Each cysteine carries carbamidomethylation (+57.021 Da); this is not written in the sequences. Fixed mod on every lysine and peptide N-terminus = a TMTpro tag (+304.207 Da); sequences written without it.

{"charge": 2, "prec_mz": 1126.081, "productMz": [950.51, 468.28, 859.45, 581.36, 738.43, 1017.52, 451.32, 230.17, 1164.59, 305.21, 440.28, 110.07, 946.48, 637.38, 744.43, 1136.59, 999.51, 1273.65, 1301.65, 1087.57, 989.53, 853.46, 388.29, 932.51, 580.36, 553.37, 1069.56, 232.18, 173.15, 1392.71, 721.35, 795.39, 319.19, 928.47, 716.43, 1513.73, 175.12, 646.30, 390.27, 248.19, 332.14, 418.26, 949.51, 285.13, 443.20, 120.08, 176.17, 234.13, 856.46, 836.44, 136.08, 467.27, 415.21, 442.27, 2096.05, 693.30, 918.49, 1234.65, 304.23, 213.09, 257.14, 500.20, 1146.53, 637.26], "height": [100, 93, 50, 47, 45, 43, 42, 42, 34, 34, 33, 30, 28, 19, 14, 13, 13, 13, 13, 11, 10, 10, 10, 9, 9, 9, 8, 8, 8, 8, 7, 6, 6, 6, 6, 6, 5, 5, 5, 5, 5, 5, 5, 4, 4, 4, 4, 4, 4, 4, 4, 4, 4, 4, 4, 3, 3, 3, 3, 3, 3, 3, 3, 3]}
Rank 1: YIYDSAFHPDTGEK - secure
Mods: only the fixed ones
Molecular formula: C91[13C]14H153N19[15N]4O31
Share of listed intensity explained: 83%
Protein match: Sideroflexin-1 (SFXN1, Q9H9B4)
Protein positions: 73-86
Protein's organism: Homo sapiens
Observed mass: 2250.147 Da
Order not shown by the fragments: none
Identified fragments:
y(1) 451.32
y(2) 580.36
y(3) 637.38
y(4) 738.43
y(5) 853.46
y(6) 950.51
y(7) 1087.57
y(10) 1392.71
b(1) 468.28
b(2) 581.36
b(3) 744.43
b(4) 859.45
b(5) 946.48
b(6) 1017.52
b(7) 1164.59
b(8) 1301.65
b(10) 1513.73
y(5)-NH3 836.44
y(6)-H2O 932.51
y(7)-H2O 1069.56
b(5)-H2O 928.47
b(6)-H2O 999.51
a(1) 440.28
a(2) 553.37
a(3) 716.43
a(5) 918.49
a(6) 989.53
a(7) 1136.59
a(8) 1273.65
int(PD) 213.09
int(FH-CO) 257.14
int(FH) 285.13
int(SAFH) 443.20
int(PDTGE) 500.20
immonium H 110.07
immonium F 120.08
immonium Y 136.08
tag ion 305.21

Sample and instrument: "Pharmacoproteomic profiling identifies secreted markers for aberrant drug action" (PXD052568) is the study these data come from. Sample: Homo sapiens. Sample conditions: strain: HepaRG. Digestion protease: trypsin.